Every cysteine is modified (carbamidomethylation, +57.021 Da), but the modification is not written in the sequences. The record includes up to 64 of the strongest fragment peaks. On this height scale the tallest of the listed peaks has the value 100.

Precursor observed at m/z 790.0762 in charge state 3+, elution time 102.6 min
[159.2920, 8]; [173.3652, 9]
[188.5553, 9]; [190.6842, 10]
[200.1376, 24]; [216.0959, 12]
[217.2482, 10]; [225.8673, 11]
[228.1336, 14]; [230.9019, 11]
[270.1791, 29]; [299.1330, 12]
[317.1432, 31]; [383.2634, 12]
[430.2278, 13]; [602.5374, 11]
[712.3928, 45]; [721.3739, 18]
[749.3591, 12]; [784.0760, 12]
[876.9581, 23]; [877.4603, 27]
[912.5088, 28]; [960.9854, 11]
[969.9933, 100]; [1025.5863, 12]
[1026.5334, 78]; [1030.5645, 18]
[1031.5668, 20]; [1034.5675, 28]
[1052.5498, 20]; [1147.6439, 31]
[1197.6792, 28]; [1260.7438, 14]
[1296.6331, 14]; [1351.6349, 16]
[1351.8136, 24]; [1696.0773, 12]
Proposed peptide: TSQIGESFEEILEETVISTKK
Assignment confidence: high
PTMs: none
Chemical formula: C103H170N24O39
Error: +0.5 ppm
Species: Homo sapiens
Assignments:
[159.2920, 8] (?); [173.3652, 9] (?)
[188.5553, 9] (?); [190.6842, 10] (?)
[200.1376, 24] (?); [216.0959, 12] (internal SQ)
[217.2482, 10] (?); [225.8673, 11] (?)
[228.1336, 14] (?); [230.9019, 11] (?)
[270.1791, 29] (?); [299.1330, 12] (b3-H2O+)
[317.1432, 31] (b3+); [383.2634, 12] (?)
[430.2278, 13] (b4+); [602.5374, 11] (?)
[712.3928, 45] (?); [721.3739, 18] (?)
[749.3591, 12] (?); [784.0760, 12] (parent-H2O+++)
[876.9581, 23] (y15++); [877.4603, 27] (y15++ isotope)
[912.5088, 28] (?); [960.9854, 11] (y17-H2O++)
[969.9933, 100] (y17++); [1025.5863, 12] (?)
[1026.5334, 78] (y18++); [1030.5645, 18] (?)
[1031.5668, 20] (?); [1034.5675, 28] (y9+)
[1052.5498, 20] (?); [1147.6439, 31] (y10+)
[1197.6792, 28] (?); [1260.7438, 14] (y11+)
[1296.6331, 14] (?); [1351.6349, 16] (?)
[1351.8136, 24] (?); [1696.0773, 12] (?)

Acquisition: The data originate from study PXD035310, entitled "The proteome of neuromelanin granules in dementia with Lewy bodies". Sample organism: Homo sapiens. The proteins had been digested by trypsin. Which instrument and fragmentation? Orbitrap Fusion Lumos and HCD.